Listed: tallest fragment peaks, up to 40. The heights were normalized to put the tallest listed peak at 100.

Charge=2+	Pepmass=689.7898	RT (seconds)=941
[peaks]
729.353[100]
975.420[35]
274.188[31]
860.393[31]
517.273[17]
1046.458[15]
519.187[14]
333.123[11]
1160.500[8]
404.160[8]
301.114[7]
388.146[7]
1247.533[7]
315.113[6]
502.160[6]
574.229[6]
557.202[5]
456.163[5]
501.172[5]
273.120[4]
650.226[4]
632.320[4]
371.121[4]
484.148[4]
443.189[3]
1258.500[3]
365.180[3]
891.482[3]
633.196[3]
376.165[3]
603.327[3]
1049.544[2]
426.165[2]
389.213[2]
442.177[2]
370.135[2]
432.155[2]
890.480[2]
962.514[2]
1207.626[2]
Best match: MSNADMPDGADVR
Probability correct: 0.99
Also possible: none
PTMs: none | Calculated monoisotopic mass: 1377.5653 Da | Precursor mass error: -0.2 ppm | Explained intensity: 86% | Cleavages seen: 9 of 12 | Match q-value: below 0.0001 | Source protein: Heavy metal efflux pump, CzcA family (MXAN_7437, Q1CVN1) | Organism: Myxococcus xanthus
Peak assignments:
mz,ion
274.188,y2
389.213,y3
517.273,y5
729.353,y7
365.180,y7 2+
860.393,y8
975.420,y9
1046.458,y10
1160.500,y11
1247.533,y12
333.123,b3
404.160,b4
519.187,b5
650.226,b6
315.113,b3-H2O
501.172,b5-H2O
502.160,b5-NH3
633.196,b6-NH3
376.165,a4
273.120,internal SNA
301.114,internal NAD
388.146,internal SNAD
432.155,internal NADM

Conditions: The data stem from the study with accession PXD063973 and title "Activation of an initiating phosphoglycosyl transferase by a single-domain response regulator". The origin of the sample is Myxococcus xanthus DK 1622. Peptides were produced with trypsin as the protease. MS2 spectra: HCD, acquired on Orbitrap Exploris 480.